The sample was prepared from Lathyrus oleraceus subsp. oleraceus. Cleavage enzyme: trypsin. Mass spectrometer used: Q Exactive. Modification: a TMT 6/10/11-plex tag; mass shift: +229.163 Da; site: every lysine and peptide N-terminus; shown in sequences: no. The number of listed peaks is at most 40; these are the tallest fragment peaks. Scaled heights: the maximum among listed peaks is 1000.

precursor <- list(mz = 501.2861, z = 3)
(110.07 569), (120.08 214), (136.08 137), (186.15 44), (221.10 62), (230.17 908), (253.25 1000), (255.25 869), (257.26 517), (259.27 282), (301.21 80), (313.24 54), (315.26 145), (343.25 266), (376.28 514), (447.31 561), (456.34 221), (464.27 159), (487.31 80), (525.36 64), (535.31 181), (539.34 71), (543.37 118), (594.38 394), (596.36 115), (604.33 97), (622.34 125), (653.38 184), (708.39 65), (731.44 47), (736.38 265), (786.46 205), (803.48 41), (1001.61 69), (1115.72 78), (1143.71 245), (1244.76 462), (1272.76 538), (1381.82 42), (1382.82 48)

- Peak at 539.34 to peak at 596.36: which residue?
  Taking the difference yields 57.02, in agreement with glycine (G), residue mass 57.02.

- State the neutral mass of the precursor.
  1500.836 Da, obtained as 3 × (m/z − 1.00728).

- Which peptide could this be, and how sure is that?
  AYASNLGGYK
Reliability: 99%

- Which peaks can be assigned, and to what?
  imm(Y) (136.08) | whole tag (230.17) | b(1) (301.21) | y(1) (376.28) | b(2) (464.27) | b(3) (535.31) | y(2) (539.34) | y(3) (596.36) | b(4)-H2O (604.33) | b(4) (622.34) | y(4) (653.38) | a(5) (708.39) | b(5) (736.38)
Further peaks fit a co-eluting peptide: ILSQDKEHFAK/4 at m/z 501.55, with y(2) (447.31) | b(2) (456.34) | b(3) (543.37) | y(3) (594.38) | y(4) (731.44) | b(5) (786.46) | b(6) (1143.71) | b(7) (1272.76)